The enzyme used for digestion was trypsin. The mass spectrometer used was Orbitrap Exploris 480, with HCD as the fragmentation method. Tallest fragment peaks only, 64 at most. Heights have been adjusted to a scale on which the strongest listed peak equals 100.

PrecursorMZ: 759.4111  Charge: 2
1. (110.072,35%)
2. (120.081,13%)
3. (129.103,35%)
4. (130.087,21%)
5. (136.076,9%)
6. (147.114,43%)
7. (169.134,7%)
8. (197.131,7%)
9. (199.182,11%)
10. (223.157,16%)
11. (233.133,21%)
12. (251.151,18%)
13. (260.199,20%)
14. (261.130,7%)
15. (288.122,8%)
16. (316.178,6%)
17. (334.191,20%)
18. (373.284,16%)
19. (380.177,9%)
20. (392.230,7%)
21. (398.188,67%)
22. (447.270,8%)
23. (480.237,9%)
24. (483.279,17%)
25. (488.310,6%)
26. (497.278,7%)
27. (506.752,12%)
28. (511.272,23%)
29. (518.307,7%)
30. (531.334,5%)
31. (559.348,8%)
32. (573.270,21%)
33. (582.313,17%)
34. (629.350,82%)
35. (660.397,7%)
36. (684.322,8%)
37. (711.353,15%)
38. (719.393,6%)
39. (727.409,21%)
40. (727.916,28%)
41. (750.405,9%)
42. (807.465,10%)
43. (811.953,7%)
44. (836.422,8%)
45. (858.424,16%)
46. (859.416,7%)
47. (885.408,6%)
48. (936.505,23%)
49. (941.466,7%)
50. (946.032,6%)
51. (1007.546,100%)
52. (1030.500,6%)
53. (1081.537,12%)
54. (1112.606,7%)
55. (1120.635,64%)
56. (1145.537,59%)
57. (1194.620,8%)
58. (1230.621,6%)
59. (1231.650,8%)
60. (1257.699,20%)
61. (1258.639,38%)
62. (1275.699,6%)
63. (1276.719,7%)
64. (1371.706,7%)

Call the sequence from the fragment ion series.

The precursor ion at m/z 759.4111 carries charge 2+, so its neutral mass is 1516.808 Da.

y ladder as read from the C-terminus, with water plus a proton (19.018) as the base:
y1 147.114: +128.096 = K
y2 260.199: +113.085 = L/I
y3 373.284: +113.085 = L/I
y4 488.310: +115.026 = D
y5 559.348: +71.038 = A
y6 660.397: +101.049 = T
y7 807.465: +147.068 = F
y8 936.505: +129.040 = E
y9 1007.546: +71.041 = A
y10 1120.635: +113.089 = L/I
y11 1257.699: +137.064 = H
End of the y ladder to MH+: 260.12 = a gap consistent with L/I + M(+15.99), or P + Y

Stepping through the b ions from the N-terminus, beginning from a proton (1.007):
b2 261.130: +260.123 = a gap consistent with L/I + M(+15.99), or P + Y
b3 398.188: +137.058 = H
b4 511.272: +113.084 = L/I
b5 582.313: +71.041 = A
b6 711.353: +129.040 = E
b7 858.424: +147.071 = F
b9 1030.500: +172.076 = a gap consistent with A + T
b10 1145.537: +115.037 = D
b12 1371.706: +226.169 = maybe L/I + L/I
Taking water and the last b ion from MH+ leaves 128.10 = K

The steps fix {260.123}HLAEFTADLLK, where a mass stands for residues that they leave open. I and L are not distinguished.

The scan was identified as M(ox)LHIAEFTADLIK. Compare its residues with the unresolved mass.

M(ox)L accounts for the 260.123 gap (calc. 260.119).
The peptide's calculated mass is 1516.796 Da.

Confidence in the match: 99%
Fragment matches: 110.072 -> imm H | 120.081 -> imm F | 129.103 -> y1-H2O | 130.087 -> y1-NH3 | 147.114 -> y1 | 197.131 -> b2-CH4SO | 223.157 -> LH-CO internal | 233.133 -> a2 | 251.151 -> LH internal | 260.199 -> y2 | 261.130 -> b2 | 288.122 -> TAD internal | 334.191 -> b3-CH4SO | 373.284 -> y3 | 380.177 -> b3-H2O | 398.188 -> b3 | 480.237 -> b8++ | 483.279 -> a4 | 488.310 -> y4 | 506.752 -> b9-H2O++ | 511.272 -> b4 | 559.348 -> y5 | 573.270 -> b10++ | 582.313 -> b5 | 629.350 -> y11++ | 660.397 -> y6 | 711.353 -> b6 | 727.409 -> prec-CH4SO++ | 727.916 -> prec-CH4SO++ 13C | 750.405 -> prec-H2O++ | 807.465 -> y7 | 858.424 -> b7 | 936.505 -> y8 | 941.466 -> b8-H2O | 1007.546 -> y9 | 1030.500 -> b9 | 1081.537 -> b10-CH4SO | 1120.635 -> y10 | 1145.537 -> b10 | 1194.620 -> b11-CH4SO | 1257.699 -> y11 | 1371.706 -> b12